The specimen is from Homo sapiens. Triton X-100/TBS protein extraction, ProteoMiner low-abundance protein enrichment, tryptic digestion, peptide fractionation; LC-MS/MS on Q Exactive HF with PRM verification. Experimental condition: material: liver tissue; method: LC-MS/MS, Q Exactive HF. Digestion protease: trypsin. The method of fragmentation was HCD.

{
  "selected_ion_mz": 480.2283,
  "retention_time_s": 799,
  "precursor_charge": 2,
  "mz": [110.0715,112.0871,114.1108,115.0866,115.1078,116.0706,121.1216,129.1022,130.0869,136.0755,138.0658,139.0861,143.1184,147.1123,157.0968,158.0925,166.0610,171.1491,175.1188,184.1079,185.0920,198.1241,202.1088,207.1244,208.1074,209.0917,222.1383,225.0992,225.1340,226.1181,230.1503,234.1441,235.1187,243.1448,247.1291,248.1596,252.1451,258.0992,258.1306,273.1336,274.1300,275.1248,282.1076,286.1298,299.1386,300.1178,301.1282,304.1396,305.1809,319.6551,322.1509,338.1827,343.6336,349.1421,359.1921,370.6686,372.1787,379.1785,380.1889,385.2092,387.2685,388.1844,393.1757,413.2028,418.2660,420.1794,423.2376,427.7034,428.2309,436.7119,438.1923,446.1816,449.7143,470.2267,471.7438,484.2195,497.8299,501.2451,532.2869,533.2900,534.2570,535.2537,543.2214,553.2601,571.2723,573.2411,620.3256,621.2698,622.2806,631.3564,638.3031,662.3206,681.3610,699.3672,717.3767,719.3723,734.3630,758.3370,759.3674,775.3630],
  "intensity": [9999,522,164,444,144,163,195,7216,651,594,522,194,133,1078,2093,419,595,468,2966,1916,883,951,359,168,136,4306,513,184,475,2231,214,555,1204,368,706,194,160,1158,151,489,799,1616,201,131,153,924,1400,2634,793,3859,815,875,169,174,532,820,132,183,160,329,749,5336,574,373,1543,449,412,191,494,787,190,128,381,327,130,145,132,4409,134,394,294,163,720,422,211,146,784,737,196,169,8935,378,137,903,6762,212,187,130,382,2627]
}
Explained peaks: 175.1188: y1 +R, 338.1827: y2 +Y, 501.2451: y3 +Y, 638.3031: y4 +H, 319.6551: y4(2+), 775.3630: y5 +H, 388.1844: y5(2+), 436.7119: y6(2+) +P, 185.0920: b2 +SP, 322.1509: b3 +H, 393.1757: b6(2+) +HYY, 158.0925: y1-NH3, 484.2195: y3-NH3, 758.3370: y5-NH3, 304.1396: b3-H2O, 157.0968: a2, 207.1244: internal PH-CO, 235.1187: internal PH, 247.1291: internal HH-CO, 273.1336: internal HY-CO, 275.1248: internal HH, 301.1282: internal HY, 372.1787: internal PHH, 110.0715: imm H, 112.0871: imm R-NH3, 136.0755: imm Y
Best candidate: SPHHYYR (confidence 0.99)
Mass error: +1.1 ppm | Bond coverage: 6 of 6 | Order not shown by the fragments: none